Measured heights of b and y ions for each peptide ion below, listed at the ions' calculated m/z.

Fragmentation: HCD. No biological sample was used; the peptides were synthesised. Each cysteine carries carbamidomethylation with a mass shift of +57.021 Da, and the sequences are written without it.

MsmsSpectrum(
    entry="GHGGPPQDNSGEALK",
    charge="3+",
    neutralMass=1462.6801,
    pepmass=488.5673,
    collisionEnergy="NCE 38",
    Mz=np.array([147.113, 195.088, 203.595, 252.122, 260.197, 309.131, 316.151, 331.234, 406.183, 460.277, 503.236, 517.298, 604.330, 631.295, 718.373, 746.322, 833.400, 961.458]),
    I=np.array([138, 103, 254, 153, 115, 489, 7, 132, 999, 35, 117, 126, 145, 20, 113, 26, 155, 7]),
    label=["y1", "b2", "b5²⁺", "b6²⁺", "y2", "b4", "b7²⁺", "y3", "b5", "y4", "b6", "y5", "y6", "b7", "y7", "b8", "y8", "y9"]
)

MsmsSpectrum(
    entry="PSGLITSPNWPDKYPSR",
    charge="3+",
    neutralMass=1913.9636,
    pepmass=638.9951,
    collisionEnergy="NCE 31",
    Mz=np.array([175.119, 180.106, 185.092, 242.114, 355.198, 359.204, 431.725, 468.282, 522.267, 524.764, 630.312, 650.362, 656.361, 673.828, 724.352, 765.389, 780.894, 837.436, 862.442, 865.947, 867.457, 909.463, 1259.617, 1346.649, 1447.696]),
    I=np.array([266, 67, 350, 477, 620, 362, 164, 210, 284, 133, 999, 313, 88, 552, 882, 84, 869, 186, 978, 564, 180, 676, 278, 105, 157]),
    label=["y1", "y3²⁺", "b2", "b3", "b4", "y3", "y7²⁺", "b5", "y4", "y8²⁺", "y10²⁺", "y5", "b7", "y11²⁺", "y12²⁺", "y6", "y13²⁺", "y14²⁺", "y7", "y15²⁺", "b9", "y16²⁺", "y10", "y11", "y12"]
)

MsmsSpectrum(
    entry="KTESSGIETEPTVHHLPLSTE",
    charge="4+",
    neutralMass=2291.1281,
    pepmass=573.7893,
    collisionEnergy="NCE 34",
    Mz=np.array([148.060, 230.150, 249.108, 336.140, 359.193, 446.225, 449.224, 467.230, 546.277, 568.293, 582.960, 590.278, 615.828, 645.322, 659.361, 680.349, 703.362, 715.699, 722.018, 730.873, 795.394, 796.420, 817.394, 832.405, 873.936, 933.479, 1062.495, 1230.648]),
    I=np.array([999, 41, 379, 76, 55, 65, 20, 55, 312, 48, 27, 871, 283, 61, 39, 41, 434, 50, 35, 92, 114, 105, 66, 153, 48, 77, 31, 53]),
    label=["y1", "b2", "y2", "y3", "b3", "b4", "y4", "b9²⁺", "y5", "y15³⁺", "b16³⁺", "b6", "y11²⁺", "y18³⁺", "y6", "y12²⁺", "b7", "b20³⁺", "y20³⁺", "y13²⁺", "y14²⁺", "y7", "b15²⁺", "b8", "b16²⁺", "y8", "b10", "y11"]
)

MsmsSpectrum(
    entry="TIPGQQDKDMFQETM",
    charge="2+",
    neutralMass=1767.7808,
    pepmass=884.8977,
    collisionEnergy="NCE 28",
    Mz=np.array([150.058, 215.139, 251.106, 380.149, 508.207, 655.276, 759.848, 777.832, 1029.438, 1144.465, 1261.588, 1457.604, 1554.656]),
    I=np.array([72, 71, 133, 36, 45, 22, 19, 999, 52, 24, 23, 27, 118]),
    label=["y1", "b2", "y2", "y3", "y4", "y5", "b13²⁺", "y13²⁺", "y8", "y9", "b11", "y12", "y13"]
)

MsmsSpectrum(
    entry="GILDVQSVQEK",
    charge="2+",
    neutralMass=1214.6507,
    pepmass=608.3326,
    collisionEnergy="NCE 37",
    Mz=np.array([147.113, 171.113, 276.155, 284.197, 399.224, 404.214, 498.292, 503.282, 523.280, 590.314, 718.373, 817.441, 932.468, 1045.552]),
    I=np.array([326, 999, 356, 164, 157, 687, 40, 334, 23, 795, 346, 389, 489, 237]),
    label=["y1", "b2", "y2", "b3", "b4", "y3", "b5", "y4", "y9²⁺", "y5", "y6", "y7", "y8", "y9"]
)

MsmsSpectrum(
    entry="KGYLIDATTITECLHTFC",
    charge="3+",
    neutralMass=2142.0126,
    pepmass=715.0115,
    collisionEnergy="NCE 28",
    Mz=np.array([179.048, 326.117, 462.271, 534.218, 564.224, 575.355, 589.327, 641.284, 677.308, 690.382, 761.419, 837.338, 858.935, 862.467, 909.459, 963.515, 966.381, 982.993, 1067.428, 1076.599, 1177.646, 1180.513]),
    I=np.array([999, 44, 31, 59, 130, 75, 122, 81, 67, 66, 108, 207, 52, 84, 54, 321, 161, 48, 352, 111, 32, 69]),
    label=["y1", "y2", "b4", "y8²⁺", "y4", "b5", "b11²⁺", "y10²⁺", "y5", "b6", "b7", "y6", "b15²⁺", "b8", "b16²⁺", "b9", "y7", "b17²⁺", "y8", "b10", "b11", "y9"]
)

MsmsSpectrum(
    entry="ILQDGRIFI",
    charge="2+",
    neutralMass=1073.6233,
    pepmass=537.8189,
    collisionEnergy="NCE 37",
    Mz=np.array([132.102, 227.175, 279.170, 548.355, 605.377, 683.383, 720.404, 796.468, 848.462, 943.536, 961.547]),
    I=np.array([80, 114, 91, 14, 651, 102, 544, 19, 999, 18, 328]),
    label=["y1", "b2", "y2", "y4", "y5", "b6", "y6", "b7", "y7", "b8", "y8"]
)

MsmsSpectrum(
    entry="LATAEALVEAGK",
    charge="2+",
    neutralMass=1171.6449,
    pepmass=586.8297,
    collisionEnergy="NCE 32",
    Mz=np.array([147.113, 185.128, 204.134, 275.171, 286.176, 357.213, 404.214, 486.256, 494.769, 503.282, 557.293, 616.366, 687.404, 816.446, 887.483, 988.531, 1059.568]),
    I=np.array([167, 962, 244, 398, 347, 65, 545, 258, 29, 544, 76, 523, 811, 999, 676, 935, 282]),
    label=["y1", "b2", "y2", "y3", "b3", "b4", "y4", "b5", "y10²⁺", "y5", "b6", "y6", "y7", "y8", "y9", "y10", "y11"]
)

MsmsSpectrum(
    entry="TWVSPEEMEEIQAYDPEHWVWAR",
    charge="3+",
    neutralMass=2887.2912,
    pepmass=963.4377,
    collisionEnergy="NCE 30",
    Mz=np.array([175.119, 246.156, 288.134, 387.203, 427.725, 432.235, 474.235, 531.304, 540.772, 598.286, 715.336, 717.383, 779.365, 835.907, 854.442, 900.429, 964.950, 983.485, 1030.470, 1080.537, 1094.991, 1159.513, 1195.564, 1208.039, 1251.555, 1301.089, 1358.628, 1429.665, 1557.723, 1670.807, 1799.850]),
    I=np.array([68, 51, 999, 146, 16, 146, 62, 87, 84, 11, 34, 146, 16, 16, 89, 19, 35, 12, 57, 619, 47, 48, 127, 239, 183, 99, 119, 121, 116, 39, 20]),
    label=["y1", "y2", "b2", "b3", "y6²⁺", "y3", "b4", "y4", "y8²⁺", "y9²⁺", "y11²⁺", "y5", "y12²⁺", "y13²⁺", "y6", "y14²⁺", "y15²⁺", "y7", "y16²⁺", "y8", "y17²⁺", "y18²⁺", "y9", "y19²⁺", "y20²⁺", "y21²⁺", "y10", "y11", "y12", "y13", "y14"]
)

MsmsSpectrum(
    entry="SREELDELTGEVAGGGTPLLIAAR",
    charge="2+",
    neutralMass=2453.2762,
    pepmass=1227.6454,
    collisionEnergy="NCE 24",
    Mz=np.array([175.119, 317.193, 373.183, 430.277, 502.226, 615.310, 730.337, 753.498, 859.379, 968.589, 1025.610, 1073.511, 1096.647, 1195.716, 1259.575, 1358.643, 1381.780, 1482.828, 1595.911, 1724.954]),
    I=np.array([192, 45, 68, 43, 102, 64, 999, 69, 125, 51, 73, 41, 65, 125, 107, 46, 59, 44, 83, 552]),
    label=["y1", "y3", "b3", "y4", "b4", "b5", "b6", "y7", "b7", "y10", "y11", "b9", "y12", "y13", "b11", "b12", "y15", "y16", "y17", "y18"]
)

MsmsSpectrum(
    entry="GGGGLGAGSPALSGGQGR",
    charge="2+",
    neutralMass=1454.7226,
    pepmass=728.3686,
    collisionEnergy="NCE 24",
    Mz=np.array([175.119, 229.093, 232.140, 342.177, 399.199, 470.236, 474.242, 527.257, 557.784, 561.274, 614.289, 642.836, 671.347, 674.358, 745.395, 782.379, 842.448, 895.463, 929.480, 982.495, 986.501, 1057.538, 1114.560]),
    I=np.array([40, 79, 52, 221, 122, 156, 142, 83, 149, 323, 261, 54, 84, 117, 52, 81, 999, 86, 277, 60, 682, 243, 470]),
    label=["y1", "b4", "y2", "b5", "b6", "b7", "y5", "b8", "y13²⁺", "y6", "b9", "y15²⁺", "y16²⁺", "y7", "y8", "b11", "y9", "b12", "y10", "b13", "y11", "y12", "y13"]
)

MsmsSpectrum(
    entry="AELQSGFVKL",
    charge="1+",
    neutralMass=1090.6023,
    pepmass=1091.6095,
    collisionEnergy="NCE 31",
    Mz=np.array([201.087, 260.197, 314.171, 359.265, 442.230, 506.334, 529.262, 563.355, 586.283, 650.387, 733.352, 778.446, 832.420, 891.530, 960.515]),
    I=np.array([624, 759, 473, 330, 350, 289, 304, 536, 519, 966, 999, 298, 493, 556, 90]),
    label=["b2", "y2", "b3", "y3", "b4", "y4", "b5", "y5", "b6", "y6", "b7", "y7", "b8", "y8", "b9"]
)

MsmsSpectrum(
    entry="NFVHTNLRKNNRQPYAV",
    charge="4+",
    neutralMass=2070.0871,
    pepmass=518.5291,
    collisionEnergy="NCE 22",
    Mz=np.array([118.086, 189.123, 262.119, 361.187, 449.239, 481.246, 498.939, 525.290, 541.626, 570.976, 573.977, 603.999, 628.331, 652.010, 653.022, 787.432]),
    I=np.array([202, 105, 89, 33, 16, 30, 12, 20, 52, 217, 19, 533, 365, 999, 212, 20]),
    label=["y1", "y2", "b2", "b3", "y4", "y8²⁺", "b12³⁺", "y13³⁺", "b13³⁺", "y14³⁺", "b14³⁺", "y15³⁺", "b15³⁺", "b16³⁺", "y16³⁺", "y13²⁺"]
)

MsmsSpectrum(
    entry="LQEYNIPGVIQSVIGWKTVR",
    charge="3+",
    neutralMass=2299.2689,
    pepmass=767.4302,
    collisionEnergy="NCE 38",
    Mz=np.array([175.119, 242.150, 274.187, 371.193, 375.235, 430.261, 503.330, 534.256, 587.341, 643.883, 648.299, 689.409, 721.928, 746.431, 761.383, 770.454, 826.996, 859.515, 915.457, 958.583, 1045.615, 1173.674, 1286.758, 1442.848, 1539.901]),
    I=np.array([354, 999, 31, 305, 159, 39, 180, 30, 41, 97, 79, 143, 43, 759, 90, 565, 37, 683, 26, 280, 806, 650, 400, 153, 410]),
    label=["y1", "b2", "y2", "b3", "y3", "y7²⁺", "y4", "b4", "y10²⁺", "y11²⁺", "b5", "y5", "y13²⁺", "y6", "b6", "y14²⁺", "y15²⁺", "y7", "b8", "y8", "y9", "y10", "y11", "y13", "y14"]
)